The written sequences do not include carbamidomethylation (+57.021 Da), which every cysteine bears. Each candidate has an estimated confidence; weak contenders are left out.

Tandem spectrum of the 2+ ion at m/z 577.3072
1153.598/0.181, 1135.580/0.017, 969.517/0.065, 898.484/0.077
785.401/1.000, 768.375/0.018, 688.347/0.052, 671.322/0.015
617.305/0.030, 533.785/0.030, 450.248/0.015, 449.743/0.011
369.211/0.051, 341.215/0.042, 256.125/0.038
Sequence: SPALPASHFAR
How sure: 99%
Modifications: none; Elemental formula: C52H80N16O14; Precursor error: -3.6 ppm; Matched intensity: 98%; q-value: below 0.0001; Protein match: Rho-GAP domain-containing protein (PDIGIT_LOCUS14050, A0A9W4XU89); Neutral mass: 1152.600 Da; Residues the ladder does not order: S7-R11
Annotation:
- 785.401: y7
- 1153.598: p
- 898.484: y8
- 969.517: y9
- 688.347: y6
- 369.211: b4
- 341.215: a4
- 256.125: b3
- 617.305: y5
- 533.785: y10++
- 768.375: y7-NH3
- 671.322: y6-NH3
- 449.743: y8++

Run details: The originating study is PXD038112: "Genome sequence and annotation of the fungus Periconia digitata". Sample source (organism): Periconia digitata. The digestion used trypsin. Acquisition was done on timsTOF Pro.